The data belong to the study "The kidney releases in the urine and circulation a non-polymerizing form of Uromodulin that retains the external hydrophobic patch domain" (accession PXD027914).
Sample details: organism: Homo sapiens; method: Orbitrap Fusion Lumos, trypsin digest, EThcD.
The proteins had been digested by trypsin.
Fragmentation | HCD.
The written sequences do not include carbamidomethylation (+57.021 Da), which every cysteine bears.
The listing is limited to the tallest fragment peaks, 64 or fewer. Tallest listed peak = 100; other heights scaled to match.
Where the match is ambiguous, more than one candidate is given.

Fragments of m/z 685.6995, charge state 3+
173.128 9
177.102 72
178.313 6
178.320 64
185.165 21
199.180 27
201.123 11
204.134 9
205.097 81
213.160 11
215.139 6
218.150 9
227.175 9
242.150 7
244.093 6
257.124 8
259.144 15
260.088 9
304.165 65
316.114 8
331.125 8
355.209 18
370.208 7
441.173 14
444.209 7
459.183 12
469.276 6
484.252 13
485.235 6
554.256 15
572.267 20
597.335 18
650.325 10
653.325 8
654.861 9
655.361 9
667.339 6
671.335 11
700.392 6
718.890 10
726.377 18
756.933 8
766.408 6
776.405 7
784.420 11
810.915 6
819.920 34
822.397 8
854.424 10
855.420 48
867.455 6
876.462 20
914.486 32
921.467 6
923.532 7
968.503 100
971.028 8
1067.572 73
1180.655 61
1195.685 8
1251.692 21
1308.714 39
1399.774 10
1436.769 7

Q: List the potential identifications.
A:
1) GFVLSDGAGALVLEELEHAK (firm)

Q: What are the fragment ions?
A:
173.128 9 n/a
177.102 72 a2
178.313 6 n/a
178.320 64 n/a
185.165 21 int. VL-CO
199.180 27 n/a
201.123 11 y2-NH3
204.134 9 n/a
205.097 81 b2
213.160 11 int. VL
215.139 6 n/a
218.150 9 y2
227.175 9 n/a
242.150 7 int. GAL
244.093 6 int. DGA
257.124 8 int. GAGA
259.144 15 n/a
260.088 9 int. SDG
304.165 65 b3
316.114 8 n/a
331.125 8 int. SDGA
355.209 18 y3
370.208 7 n/a
441.173 14 n/a
444.209 7 n/a
459.183 12 n/a
469.276 6 n/a
484.252 13 y4
485.235 6 n/a
554.256 15 n/a
572.267 20 n/a
597.335 18 y5
650.325 10 n/a
653.325 8 n/a
654.861 9 y12 2+
655.361 9 y12 2+ 13C
667.339 6 n/a
671.335 11 n/a
700.392 6 n/a
718.890 10 y14 2+
726.377 18 y6
756.933 8 n/a
766.408 6 n/a
776.405 7 y15 2+
784.420 11 n/a
810.915 6 y16-H2O 2+
819.920 34 y16 2+
822.397 8 n/a
854.424 10 n/a
855.420 48 y7
867.455 6 y17-H2O 2+
876.462 20 y17 2+
914.486 32 n/a
921.467 6 n/a
923.532 7 n/a
968.503 100 y8
971.028 8 n/a
1067.572 73 y9
1180.655 61 y10
1195.685 8 n/a
1251.692 21 y11
1308.714 39 y12
1399.774 10 n/a
1436.769 7 y14

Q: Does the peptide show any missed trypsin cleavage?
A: Zero missed sites.

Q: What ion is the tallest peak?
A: The ion observed at m/z 968.503 is y8. It represents the last 8 residues (LEELEHAK), charge 1+.

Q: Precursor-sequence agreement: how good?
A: The calculated value is m/z 685.6967, and the resulting error is +4.0 ppm.

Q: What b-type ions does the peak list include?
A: b2 and b3.